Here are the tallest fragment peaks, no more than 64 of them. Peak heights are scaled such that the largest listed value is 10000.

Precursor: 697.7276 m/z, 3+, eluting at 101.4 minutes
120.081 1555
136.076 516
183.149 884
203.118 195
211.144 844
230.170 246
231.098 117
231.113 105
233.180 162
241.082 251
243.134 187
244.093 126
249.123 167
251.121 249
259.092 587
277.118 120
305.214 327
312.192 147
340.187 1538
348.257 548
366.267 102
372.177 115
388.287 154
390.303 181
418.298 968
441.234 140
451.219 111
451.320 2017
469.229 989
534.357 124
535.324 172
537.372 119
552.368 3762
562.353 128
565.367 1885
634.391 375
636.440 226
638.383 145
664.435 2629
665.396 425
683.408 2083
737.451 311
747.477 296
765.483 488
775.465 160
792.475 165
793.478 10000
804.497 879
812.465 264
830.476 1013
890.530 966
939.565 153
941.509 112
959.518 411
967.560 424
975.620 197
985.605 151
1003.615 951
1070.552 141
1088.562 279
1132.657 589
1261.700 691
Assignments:
  451.32 y1
  552.37 y2
  683.41 y3
  830.48 y4
  959.52 y5
  1088.56 y6
  418.30 b1
  565.37 b2
  664.44 b3
  793.48 b4
  890.53 b5
  1003.62 b6
  1132.66 b7
  1261.70 b8
  534.36 y2-H2O
  665.40 y3-H2O
  812.47 y4-H2O
  941.51 y5-H2O
  1070.55 y6-H2O
  775.47 b4-H2O
  985.61 b6-H2O
  390.30 a1
  537.37 a2
  636.44 a3
  765.48 a4
  975.62 a6
  183.15 internal PL-CO
  211.14 internal PL
  231.10 internal EE-CO
  241.08 internal EE-H2O
  243.13 internal LE
  249.12 internal EF-CO
  259.09 internal EE
  277.12 internal EF
  340.19 internal EPL
  372.18 internal LEE
  469.23 internal EPLE
  120.08 imm(F)
  305.21 tag ion
Possible identities:
1) [TMTpro]-LFVEPLEEFMTK[TMTpro] | 99%
PTMs: a TMTpro tag on the N-terminus and a TMTpro tag on K12 | Molecular formula: C86[13C]14H157N15[15N]4O26S | Theoretical neutral mass: 2090.1619 Da | Precursor mass error: -0.4 ppm | Matched intensity: 87% | Cleavages seen: 11 of 11 | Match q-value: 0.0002 | Precursor neutral mass: 2090.161 Da | Stretches of unproven order: none

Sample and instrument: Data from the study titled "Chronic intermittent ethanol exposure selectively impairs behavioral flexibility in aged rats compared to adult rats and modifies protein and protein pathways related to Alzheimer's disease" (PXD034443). The sample comes from Rattus norvegicus. Sample conditions: material: hippocampus; time: aged (70 weeks old at start); tmt mix: ethanol gavage and water gavage rats; fraction: 9. Cleavage enzyme: trypsin. Acquisition instrument: Q Exactive HF.